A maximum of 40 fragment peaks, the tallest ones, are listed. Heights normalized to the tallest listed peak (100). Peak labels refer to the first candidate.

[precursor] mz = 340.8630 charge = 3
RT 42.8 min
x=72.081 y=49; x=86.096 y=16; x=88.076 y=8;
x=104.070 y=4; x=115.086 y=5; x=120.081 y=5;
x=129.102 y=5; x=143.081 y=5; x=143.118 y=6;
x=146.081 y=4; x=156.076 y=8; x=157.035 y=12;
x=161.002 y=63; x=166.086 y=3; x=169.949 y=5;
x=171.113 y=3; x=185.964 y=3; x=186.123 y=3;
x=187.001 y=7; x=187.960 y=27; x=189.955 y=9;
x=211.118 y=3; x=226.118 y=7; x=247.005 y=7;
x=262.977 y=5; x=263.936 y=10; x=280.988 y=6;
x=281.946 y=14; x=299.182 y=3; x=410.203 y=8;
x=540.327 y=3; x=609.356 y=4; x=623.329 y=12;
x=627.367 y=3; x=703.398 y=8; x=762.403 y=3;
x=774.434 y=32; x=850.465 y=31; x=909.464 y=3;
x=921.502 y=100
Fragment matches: y1 +F = 166.09, y5 = 623.33, y7 +AR = 850.47, y8 +A = 921.50, b2 +VA = 171.11, y6-NH3 = 762.40, a2 = 143.12, int(AA-CO) = 115.09, int(AA) = 143.08, int(AAR) = 299.18, imm. V = 72.08, imm. F = 120.08
Match: VAARPGRFF [good]
Modifications: none; Molecular formula: C48H73N15O10; Mass error: +0.7 ppm; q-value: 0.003

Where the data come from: Organisms in this study: Homo sapiens and Human immunodeficiency virus 1. The sample: strain: CD4.221-C*12:02; material: B lymphoblastoid cells; treatment: HIV-1 NL4-3 infection; genotype: virus wild type; time: 3 days post infection; extract: HLA class I peptides (W6/32 immunoprecipitation); fraction: odd fraction pool. Sample preparation did not include digestion with a protease. Instrument for these spectra: Q Exactive HF.